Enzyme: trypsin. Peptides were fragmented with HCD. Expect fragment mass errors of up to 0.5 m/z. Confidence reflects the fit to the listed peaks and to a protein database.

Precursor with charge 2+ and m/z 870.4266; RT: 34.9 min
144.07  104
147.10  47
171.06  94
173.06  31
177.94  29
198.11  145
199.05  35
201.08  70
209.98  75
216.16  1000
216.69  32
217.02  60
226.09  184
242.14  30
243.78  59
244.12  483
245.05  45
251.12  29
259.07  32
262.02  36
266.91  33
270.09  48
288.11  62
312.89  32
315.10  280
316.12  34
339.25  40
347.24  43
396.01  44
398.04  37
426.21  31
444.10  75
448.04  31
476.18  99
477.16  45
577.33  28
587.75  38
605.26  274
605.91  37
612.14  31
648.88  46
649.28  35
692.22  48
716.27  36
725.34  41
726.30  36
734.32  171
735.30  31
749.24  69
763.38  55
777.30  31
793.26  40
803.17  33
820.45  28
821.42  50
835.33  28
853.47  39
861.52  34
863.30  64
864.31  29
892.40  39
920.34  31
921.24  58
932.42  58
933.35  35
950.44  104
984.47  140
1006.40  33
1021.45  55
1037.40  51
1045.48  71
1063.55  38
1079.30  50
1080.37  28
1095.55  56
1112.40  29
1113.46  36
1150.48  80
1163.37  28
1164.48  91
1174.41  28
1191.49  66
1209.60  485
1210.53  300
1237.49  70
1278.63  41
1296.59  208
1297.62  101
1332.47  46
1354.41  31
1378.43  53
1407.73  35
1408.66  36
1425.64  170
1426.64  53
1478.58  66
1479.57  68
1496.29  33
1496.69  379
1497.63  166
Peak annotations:
mz,ion
147.10,y1+ +K
347.24,y3+ +SL
476.18,y4+ +E
605.26,y5+ +E
734.32,y6+ +E
984.47,y8+ +LH
1209.60,y10+ +PQ
1296.59,y11+ +S
1425.64,y12+ +E
1496.69,y13+ +A
244.12,b2+ +[+57.0215]-SV
315.10,b3+ +A
444.10,b4+ +E
1006.40,b9+
242.14,y2-H2O+
716.27,y6-H2O+
1095.55,y9-NH3+
1191.49,y10-H2O+
1278.63,y11-H2O+
1407.73,y12-H2O+
1408.66,y12-NH3+
1478.58,y13-H2O+
226.09,b2-H2O+
426.21,b4-H2O+
216.16,a2+
735.30,y6+ isotope
1210.53,y10+ isotope
1297.62,y11+ isotope
1426.64,y12+ isotope
1497.63,y13+ isotope
Proposed peptides:
#1 [+57.0215]-SVAESPQLHEEESLK - 70%
#2 none of these - 30%